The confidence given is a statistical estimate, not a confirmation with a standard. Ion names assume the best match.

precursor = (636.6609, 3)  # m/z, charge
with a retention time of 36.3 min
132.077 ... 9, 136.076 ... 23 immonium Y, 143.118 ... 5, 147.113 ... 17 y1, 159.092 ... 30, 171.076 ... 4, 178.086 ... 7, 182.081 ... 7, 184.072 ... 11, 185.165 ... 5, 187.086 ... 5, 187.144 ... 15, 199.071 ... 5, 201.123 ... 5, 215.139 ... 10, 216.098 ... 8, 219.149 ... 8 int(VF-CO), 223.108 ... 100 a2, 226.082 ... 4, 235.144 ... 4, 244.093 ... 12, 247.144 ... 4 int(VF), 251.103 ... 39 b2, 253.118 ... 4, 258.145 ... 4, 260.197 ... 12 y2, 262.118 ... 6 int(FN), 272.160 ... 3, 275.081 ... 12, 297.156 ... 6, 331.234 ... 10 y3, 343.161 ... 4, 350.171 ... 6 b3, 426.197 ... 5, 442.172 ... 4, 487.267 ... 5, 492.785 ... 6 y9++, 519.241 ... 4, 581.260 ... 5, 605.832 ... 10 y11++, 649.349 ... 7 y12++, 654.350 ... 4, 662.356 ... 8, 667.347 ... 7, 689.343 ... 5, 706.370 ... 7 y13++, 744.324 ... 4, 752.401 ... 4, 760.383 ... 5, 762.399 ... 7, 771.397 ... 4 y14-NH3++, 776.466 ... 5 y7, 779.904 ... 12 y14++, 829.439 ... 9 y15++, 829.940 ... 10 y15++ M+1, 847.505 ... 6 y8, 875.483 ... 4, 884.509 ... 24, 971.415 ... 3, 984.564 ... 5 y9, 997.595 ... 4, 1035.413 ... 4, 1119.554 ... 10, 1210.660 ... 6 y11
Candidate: SYVFNSPEHAANLFALK (confidence 99%)
Modifications: none
Formula: C89H130N22O25
Mass error: +1.6 ppm
Cleavages seen: 11 of 16
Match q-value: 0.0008
Observed mass: 1906.961 Da
Specificity: one end was not made by the enzyme

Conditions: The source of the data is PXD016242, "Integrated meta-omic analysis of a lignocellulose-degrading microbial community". A cellulose-degrading, methane-producing microbial consortium (SEM1b) enriched from a biogas reactor was grown on spruce cellulose and sampled over its life cycle at eight time points in triplicate flasks. Metaproteomics, with metatranscriptomics and metabolomics, was used to estimate absolute protein and RNA levels and protein-to-RNA ratios per population over time. Experimental condition: organism: SEM1b microbial consortium (Ruminiclostridium thermocellum, Coprothermobacter proteolyticus, Methanothermobacter thermautotrophicus and others); material: cells from culture; medium: spruce cellulose medium; time: 38 h. Digestion was done with trypsin. These are HCD spectra acquired on Q Exactive.